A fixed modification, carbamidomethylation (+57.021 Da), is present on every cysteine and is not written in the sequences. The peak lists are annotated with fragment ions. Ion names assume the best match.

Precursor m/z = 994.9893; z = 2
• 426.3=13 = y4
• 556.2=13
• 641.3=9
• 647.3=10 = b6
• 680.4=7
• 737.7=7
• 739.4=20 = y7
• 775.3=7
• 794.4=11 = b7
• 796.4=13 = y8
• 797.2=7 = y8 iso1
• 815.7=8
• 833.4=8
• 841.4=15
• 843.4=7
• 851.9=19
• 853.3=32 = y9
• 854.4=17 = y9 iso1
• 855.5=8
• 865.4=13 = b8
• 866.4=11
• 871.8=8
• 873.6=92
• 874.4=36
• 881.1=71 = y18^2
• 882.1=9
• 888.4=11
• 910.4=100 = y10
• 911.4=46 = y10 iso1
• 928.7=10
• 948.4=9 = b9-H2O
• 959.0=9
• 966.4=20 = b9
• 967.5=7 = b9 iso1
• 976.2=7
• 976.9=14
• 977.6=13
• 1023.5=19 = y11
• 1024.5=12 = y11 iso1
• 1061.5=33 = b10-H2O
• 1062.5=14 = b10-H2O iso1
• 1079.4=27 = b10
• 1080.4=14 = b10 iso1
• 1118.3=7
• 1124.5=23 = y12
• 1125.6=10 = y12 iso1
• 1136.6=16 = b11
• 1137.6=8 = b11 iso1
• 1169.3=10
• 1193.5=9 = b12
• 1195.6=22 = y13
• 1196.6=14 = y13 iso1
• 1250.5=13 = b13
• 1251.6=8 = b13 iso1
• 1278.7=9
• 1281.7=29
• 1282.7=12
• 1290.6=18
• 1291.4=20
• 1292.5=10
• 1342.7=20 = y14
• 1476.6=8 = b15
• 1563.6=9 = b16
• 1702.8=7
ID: LDPSSFFATIGGGPESPGPR - 99%
Elemental formula: C89H133N23O29; Monoisotopic mass: 1987.9640 Da; Mass error: +0.0 ppm; Intensity explained: 60%; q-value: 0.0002; Protein match: Uncharacterized protein (KP509_18G038300, A0A8T2STD8); Residues: 118-137; Protein's organism: Ceratopteris richardii; Residues whose order the peaks leave open: L1-D2, P3-F6, P14-E15, P17-R20

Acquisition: Species: Ceratopteris richardii. Experimental condition: run type: fraction series; material: frond extract; extract: native extract, size exclusion chromatography. Protein digestion was performed with trypsin. Run on Orbitrap Fusion. MS2 resolution: low (0.5 m/z tolerance).